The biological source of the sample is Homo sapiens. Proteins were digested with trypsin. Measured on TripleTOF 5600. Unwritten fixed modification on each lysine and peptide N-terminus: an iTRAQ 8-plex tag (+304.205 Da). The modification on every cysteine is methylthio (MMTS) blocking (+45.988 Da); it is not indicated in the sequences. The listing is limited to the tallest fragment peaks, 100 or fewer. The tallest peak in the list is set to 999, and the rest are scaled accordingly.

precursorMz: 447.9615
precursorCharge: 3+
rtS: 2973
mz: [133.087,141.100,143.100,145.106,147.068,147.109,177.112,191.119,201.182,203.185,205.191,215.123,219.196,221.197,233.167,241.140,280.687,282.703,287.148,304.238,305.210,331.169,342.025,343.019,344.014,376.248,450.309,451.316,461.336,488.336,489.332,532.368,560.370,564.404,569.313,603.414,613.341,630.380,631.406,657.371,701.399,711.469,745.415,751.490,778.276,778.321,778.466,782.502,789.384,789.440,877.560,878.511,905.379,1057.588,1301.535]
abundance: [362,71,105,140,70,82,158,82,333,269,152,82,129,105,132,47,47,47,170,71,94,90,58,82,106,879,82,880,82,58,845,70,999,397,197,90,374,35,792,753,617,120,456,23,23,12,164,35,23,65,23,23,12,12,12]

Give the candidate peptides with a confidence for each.
ALAAFLK [0.99]

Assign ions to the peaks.
b3 at 560.37, y1 at 451.32, b1 at 376.25, b2 at 489.33, b4 at 631.41, y2 at 564.40, b5 at 778.47, y3 at 711.47, tag ion at 305.21, a4 at 603.41, a2 at 461.34, a3 at 532.37, y2^2 at 282.70, y4 at 782.50

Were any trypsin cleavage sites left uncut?
There are none.

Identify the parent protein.
Small ribosomal subunit protein eS19 (RPS19, P39019), residues 17 to 23.

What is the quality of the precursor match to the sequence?
The calculated m/z is 447.9620, so the error is -1.1 ppm.